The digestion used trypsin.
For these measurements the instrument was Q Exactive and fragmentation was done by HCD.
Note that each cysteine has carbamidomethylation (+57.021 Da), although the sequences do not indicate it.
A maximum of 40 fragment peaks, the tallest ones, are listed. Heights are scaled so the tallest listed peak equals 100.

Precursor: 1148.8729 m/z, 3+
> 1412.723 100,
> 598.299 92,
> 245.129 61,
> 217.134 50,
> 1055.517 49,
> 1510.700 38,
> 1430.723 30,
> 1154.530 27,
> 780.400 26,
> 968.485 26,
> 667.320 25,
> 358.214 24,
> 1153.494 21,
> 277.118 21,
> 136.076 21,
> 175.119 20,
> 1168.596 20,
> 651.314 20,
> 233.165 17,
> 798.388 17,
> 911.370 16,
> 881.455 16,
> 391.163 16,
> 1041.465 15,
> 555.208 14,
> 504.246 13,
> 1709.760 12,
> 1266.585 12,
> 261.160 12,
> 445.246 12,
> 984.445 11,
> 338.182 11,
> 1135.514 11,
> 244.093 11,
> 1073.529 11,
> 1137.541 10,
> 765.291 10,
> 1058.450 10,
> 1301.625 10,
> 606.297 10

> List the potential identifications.
LFDQFFGEGLFEYDLLPFLSSTIS(ph)PYYR (confidence 99%)

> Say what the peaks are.
175.119 -> y1, 338.182 -> y2, 598.299 -> y4, 765.291 -> y5, 1153.494 -> y9, 1266.585 -> y10, 1510.700 -> y12, 261.160 -> b2, 504.246 -> b4, 651.314 -> b5, 798.388 -> b6, 984.445 -> b8, 1041.465 -> b9, 1301.625 -> b11, 667.320 -> y5-98, 780.400 -> y6-98, 881.455 -> y7-98, 968.485 -> y8-98, 1055.517 -> y9-98, 1168.596 -> y10-98, 1412.723 -> y12-98, 233.165 -> a2, 217.134 -> PF-28 internal, 244.093 -> DQ internal, 245.129 -> PF internal, 277.118 -> FE internal, 358.214 -> LPF internal, 391.163 -> FDQ internal, 445.246 -> PFLS internal, 555.208 -> FEYD internal, 136.076 -> Y immonium

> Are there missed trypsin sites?
There are none.

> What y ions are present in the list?
y1, y2, y4, y5, y9, y10 and y12.

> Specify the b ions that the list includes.
b2, b4, b5, b6, b8, b9 and b11.